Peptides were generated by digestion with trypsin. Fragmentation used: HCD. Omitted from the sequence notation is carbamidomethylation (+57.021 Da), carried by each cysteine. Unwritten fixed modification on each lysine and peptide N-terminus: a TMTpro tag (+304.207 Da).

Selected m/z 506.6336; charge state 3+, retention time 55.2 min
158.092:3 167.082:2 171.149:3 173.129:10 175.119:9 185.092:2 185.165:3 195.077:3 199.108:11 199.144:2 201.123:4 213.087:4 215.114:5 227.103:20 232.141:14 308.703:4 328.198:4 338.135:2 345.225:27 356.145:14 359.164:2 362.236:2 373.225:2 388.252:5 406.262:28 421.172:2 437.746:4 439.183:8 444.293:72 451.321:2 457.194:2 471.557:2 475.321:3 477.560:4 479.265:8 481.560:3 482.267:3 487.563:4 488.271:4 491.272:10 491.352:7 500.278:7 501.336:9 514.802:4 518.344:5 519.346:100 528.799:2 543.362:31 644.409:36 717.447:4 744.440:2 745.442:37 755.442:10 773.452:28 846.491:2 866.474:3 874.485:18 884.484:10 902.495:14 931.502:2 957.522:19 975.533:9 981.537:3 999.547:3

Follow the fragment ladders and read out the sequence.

Precursor record: m/z 506.6336 | charge 3+ | neutral mass 1516.879 Da.

We read the y series from the C-terminus, starting from water plus a proton (19.018):
y1 175.119: +156.101 = R
y2 232.141: +57.022 = G
y3 345.225: +113.084 = L/I
y4 444.293: +99.068 = V
y5 543.362: +99.069 = V
y6 644.409: +101.047 = T
y7 773.452: +129.043 = E
y8 902.495: +129.043 = E
y9 999.547: +97.052 = P
MH+ - last y ion: 518.34 = a gap that could be L/I + T, after taking off the terminal +304.21

Here is the b series, read from the N-terminus and starting from a proton (1.007):
b1 406.262: +405.255 = T with the terminal +304.21
b2 519.346: +113.084 = L/I
b4 745.442: +226.096 = a gap that could be E + P
b5 874.485: +129.043 = E
b6 975.533: +101.048 = T

Result: TLPEETVVIGR, 1516.879 Da (calculated). Caveat: nothing in these steps tells L from I.

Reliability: very strong
Identified fragments: 175.119: y1, 232.141: y2, 345.225: y3, 444.293: y4, 543.362: y5, 644.409: y6, 773.452: y7, 902.495: y8, 999.547: y9, 500.278: y9 2+, 406.262: b1, 519.346: b2, 745.442: b4, 874.485: b5, 975.533: b6, 158.092: y1-NH3, 215.114: y2-NH3, 328.198: y3-NH3, 755.442: y7-H2O, 884.484: y8-H2O, 981.537: y9-H2O, 491.272: y9-H2O 2+, 501.336: b2-H2O, 957.522: b6-H2O, 491.352: a2, 717.447: a4, 846.491: a5, 171.149: internal-VV-CO, 173.129: internal-TV-CO, 199.108: internal-PE-CO, 199.144: internal-VV, 201.123: internal-TV, 227.103: internal-PE, 338.135: internal-PEE-H2O, 356.145: internal-PEE, 457.194: internal-PEET